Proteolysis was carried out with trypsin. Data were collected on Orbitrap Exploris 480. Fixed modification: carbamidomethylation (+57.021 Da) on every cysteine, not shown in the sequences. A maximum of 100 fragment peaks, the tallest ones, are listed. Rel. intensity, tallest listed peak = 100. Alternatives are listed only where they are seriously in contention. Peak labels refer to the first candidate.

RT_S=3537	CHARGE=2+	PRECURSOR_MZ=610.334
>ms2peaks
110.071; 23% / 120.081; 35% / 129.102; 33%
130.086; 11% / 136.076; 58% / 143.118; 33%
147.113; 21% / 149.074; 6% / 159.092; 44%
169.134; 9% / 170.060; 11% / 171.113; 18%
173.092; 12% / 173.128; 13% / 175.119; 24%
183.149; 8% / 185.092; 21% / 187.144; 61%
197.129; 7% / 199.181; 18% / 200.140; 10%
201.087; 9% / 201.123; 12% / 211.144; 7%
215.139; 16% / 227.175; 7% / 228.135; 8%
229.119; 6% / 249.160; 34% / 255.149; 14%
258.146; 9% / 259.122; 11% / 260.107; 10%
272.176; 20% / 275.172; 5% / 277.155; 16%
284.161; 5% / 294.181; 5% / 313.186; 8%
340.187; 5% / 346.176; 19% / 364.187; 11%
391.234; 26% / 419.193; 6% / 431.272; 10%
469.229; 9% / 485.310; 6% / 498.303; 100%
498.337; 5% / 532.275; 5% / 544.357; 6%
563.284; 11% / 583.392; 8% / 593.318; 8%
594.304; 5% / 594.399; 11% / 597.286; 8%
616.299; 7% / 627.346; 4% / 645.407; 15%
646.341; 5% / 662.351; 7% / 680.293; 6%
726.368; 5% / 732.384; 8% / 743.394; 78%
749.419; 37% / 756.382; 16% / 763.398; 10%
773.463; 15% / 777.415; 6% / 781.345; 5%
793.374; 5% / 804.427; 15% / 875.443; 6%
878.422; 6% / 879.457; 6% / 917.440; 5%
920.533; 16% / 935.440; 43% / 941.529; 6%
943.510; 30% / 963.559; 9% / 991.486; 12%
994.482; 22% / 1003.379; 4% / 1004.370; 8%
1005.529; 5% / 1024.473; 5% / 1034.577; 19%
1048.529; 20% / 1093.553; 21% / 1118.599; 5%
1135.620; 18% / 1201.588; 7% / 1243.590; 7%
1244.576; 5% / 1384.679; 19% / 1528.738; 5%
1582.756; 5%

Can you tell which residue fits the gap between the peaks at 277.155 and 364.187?
Gap: 87.032 | Match: serine (S) | Residue mass: 87.032

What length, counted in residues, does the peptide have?
10 residues in total.

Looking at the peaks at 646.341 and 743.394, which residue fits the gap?
Between the peaks lies a gap of 97.053, matching proline (P), for which the residue mass is 97.053.

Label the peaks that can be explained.
147.113 -> y1 +K | 275.172 -> y2 +Q | 646.341 -> y5 +LEE | 743.394 -> y6 +P | 943.510 -> y8 +SI | 277.155 -> b2 +YL | 364.187 -> b3 +S | 129.102 -> y1-H2O | 130.086 -> y1-NH3 | 258.146 -> y2-NH3 | 726.368 -> y6-NH3 | 346.176 -> b3-H2O | 249.160 -> a2 | 340.187 -> PLE internal | 469.229 -> PLEE internal | 597.286 -> PLEEQ internal | 136.076 -> imm(Y)

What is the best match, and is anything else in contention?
{"YLSIPLEEQK": 0.99}

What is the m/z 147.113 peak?
m/z 147.113 corresponds to y1, i.e. the last residue (K), charge 1+.